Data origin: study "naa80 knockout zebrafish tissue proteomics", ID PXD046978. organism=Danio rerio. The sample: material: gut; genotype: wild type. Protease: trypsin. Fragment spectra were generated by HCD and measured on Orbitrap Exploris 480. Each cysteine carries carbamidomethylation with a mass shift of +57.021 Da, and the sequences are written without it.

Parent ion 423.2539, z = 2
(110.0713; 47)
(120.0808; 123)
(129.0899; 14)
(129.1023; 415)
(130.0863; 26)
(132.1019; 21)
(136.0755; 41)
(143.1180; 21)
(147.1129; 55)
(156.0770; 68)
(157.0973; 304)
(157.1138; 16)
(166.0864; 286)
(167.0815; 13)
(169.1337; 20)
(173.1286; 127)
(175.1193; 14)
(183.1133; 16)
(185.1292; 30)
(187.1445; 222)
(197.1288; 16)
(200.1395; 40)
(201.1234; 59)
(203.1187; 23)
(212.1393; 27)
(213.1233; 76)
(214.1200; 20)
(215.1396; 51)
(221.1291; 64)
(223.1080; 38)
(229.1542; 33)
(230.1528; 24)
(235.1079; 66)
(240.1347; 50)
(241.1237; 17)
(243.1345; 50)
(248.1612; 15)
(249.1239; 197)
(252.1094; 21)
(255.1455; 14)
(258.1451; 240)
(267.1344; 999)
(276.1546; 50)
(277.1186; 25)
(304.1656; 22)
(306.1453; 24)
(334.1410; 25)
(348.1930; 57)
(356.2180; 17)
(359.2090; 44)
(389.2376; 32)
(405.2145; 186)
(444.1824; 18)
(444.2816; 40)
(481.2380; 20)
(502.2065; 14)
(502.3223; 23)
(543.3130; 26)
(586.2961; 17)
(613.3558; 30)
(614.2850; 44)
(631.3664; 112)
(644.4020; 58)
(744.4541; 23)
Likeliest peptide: TIELLEK
Reliability: 0.95
Elemental formula: C38H68N8O13
Monoisotopic mass: 844.4906 Da
Precursor error: +3.1 ppm
Intensity explained: 26%
Bond coverage: 6 of 6
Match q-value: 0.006
Neutral mass: 844.493 Da
Fragment annotation:
(110.0713; 47) unknown
(120.0808; 123) unknown
(129.0899; 14) unknown
(129.1023; 415) y1-H2O
(130.0863; 26) y1-NH3
(132.1019; 21) unknown
(136.0755; 41) unknown
(143.1180; 21) unknown
(147.1129; 55) y1
(156.0770; 68) unknown
(157.0973; 304) unknown
(157.1138; 16) unknown
(166.0864; 286) unknown
(167.0815; 13) unknown
(169.1337; 20) unknown
(173.1286; 127) unknown
(175.1193; 14) unknown
(183.1133; 16) unknown
(185.1292; 30) unknown
(187.1445; 222) a2
(197.1288; 16) b2-H2O
(200.1395; 40) unknown
(201.1234; 59) unknown
(203.1187; 23) unknown
(212.1393; 27) unknown
(213.1233; 76) unknown
(214.1200; 20) unknown
(215.1396; 51) b2
(221.1291; 64) unknown
(223.1080; 38) unknown
(229.1542; 33) unknown
(230.1528; 24) unknown
(235.1079; 66) unknown
(240.1347; 50) unknown
(241.1237; 17) unknown
(243.1345; 50) unknown
(248.1612; 15) unknown
(249.1239; 197) unknown
(252.1094; 21) unknown
(255.1455; 14) unknown
(258.1451; 240) y2-H2O
(267.1344; 999) unknown
(276.1546; 50) y2
(277.1186; 25) unknown
(304.1656; 22) unknown
(306.1453; 24) unknown
(334.1410; 25) unknown
(348.1930; 57) unknown
(356.2180; 17) unknown
(359.2090; 44) unknown
(389.2376; 32) y3
(405.2145; 186) unknown
(444.1824; 18) unknown
(444.2816; 40) unknown
(481.2380; 20) unknown
(502.2065; 14) unknown
(502.3223; 23) y4
(543.3130; 26) unknown
(586.2961; 17) unknown
(613.3558; 30) y5-H2O
(614.2850; 44) unknown
(631.3664; 112) y5
(644.4020; 58) unknown
(744.4541; 23) y6